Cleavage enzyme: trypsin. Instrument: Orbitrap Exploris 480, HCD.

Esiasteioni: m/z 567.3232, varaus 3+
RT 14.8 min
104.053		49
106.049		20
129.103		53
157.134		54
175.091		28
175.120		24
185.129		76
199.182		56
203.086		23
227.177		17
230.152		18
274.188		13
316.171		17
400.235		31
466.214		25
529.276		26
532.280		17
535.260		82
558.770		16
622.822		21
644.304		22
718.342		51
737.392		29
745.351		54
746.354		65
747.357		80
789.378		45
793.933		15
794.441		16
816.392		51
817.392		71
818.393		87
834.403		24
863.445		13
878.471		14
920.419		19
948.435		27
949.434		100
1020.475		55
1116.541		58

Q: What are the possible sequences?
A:
- ILTKKPVMAGEEEVR (high, 99%)

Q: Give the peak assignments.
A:
  104.053 imm. M
  175.120 y1
  199.182 a2
  227.177 b2
  274.188 y2
  532.280 y4
  558.770 y10++
  622.822 y11++
  718.342 y6
  737.392 y13++
  789.378 y7
  793.933 y14++
  794.441 y14++ iso1
  920.419 y8
  1116.541 y10
Looks chimeric with: LAMATDEPQR, charge 2, m/z 566.28; its peaks: b2 185.129, b3 316.171, y3 400.235, y4 529.276, y5 644.304, y6 745.351, y7 816.392